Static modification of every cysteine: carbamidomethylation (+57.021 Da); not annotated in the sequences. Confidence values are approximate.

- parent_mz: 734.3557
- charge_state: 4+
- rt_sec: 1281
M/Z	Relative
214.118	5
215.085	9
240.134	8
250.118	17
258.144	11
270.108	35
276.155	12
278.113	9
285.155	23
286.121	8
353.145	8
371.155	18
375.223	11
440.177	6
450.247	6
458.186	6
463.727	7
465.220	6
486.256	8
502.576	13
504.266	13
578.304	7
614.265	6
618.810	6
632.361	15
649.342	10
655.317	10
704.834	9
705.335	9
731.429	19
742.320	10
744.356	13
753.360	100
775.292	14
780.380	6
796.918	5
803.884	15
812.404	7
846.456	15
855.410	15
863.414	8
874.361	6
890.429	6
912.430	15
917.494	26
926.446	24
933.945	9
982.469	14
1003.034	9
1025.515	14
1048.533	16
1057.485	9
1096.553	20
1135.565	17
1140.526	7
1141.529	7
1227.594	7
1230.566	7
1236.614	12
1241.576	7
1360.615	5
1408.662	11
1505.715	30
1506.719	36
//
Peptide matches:
  AVNYGAAHGALAMTTPGDTSMADVKEVEK: 99%
Theoretical neutral mass: 2933.3899 Da; Backbone bonds with an ion: 18 of 28
Marked peaks: y14(2+) (753.360) | y14 iso1 (1506.719) | int(PGD) (270.108) | y14 (1505.715) | y8 (917.494) | b3 (285.155) | b12 (1096.553) | y6 (731.429) | int(TPGD) (371.155) | int(NY-CO) (250.118) | y10 (1135.565) | y9 (1048.533) | y15(2+) (803.884) | b10 (912.430) | y5 (632.361) | y7 (846.456) | b11 (1025.515) | y4 (504.266) | y14-H2O(2+) (744.356) | y14(3+) (502.576) | y2 (276.155) | y11 (1236.614) | y2-H2O (258.144) | y13 (1408.662) | y3 (375.223) | y13(2+) iso1 (705.335) | y13(2+) (704.834) | int(NY) (278.113) | y4-H2O (486.256) | b13 (1227.594) | int(PGDTS) (458.186) | y11(2+) (618.810) | y8-H2O(2+) (450.247) | int(VN) (214.118)

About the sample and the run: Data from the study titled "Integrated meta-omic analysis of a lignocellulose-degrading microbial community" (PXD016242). Recorded for this sample: organism: SEM1b microbial consortium (Ruminiclostridium thermocellum, Coprothermobacter proteolyticus, Methanothermobacter thermautotrophicus and others); material: cells from culture; medium: spruce cellulose medium; time: 13 h. The protease used was trypsin. Spectra were acquired by HCD fragmentation; the instrument was Q Exactive.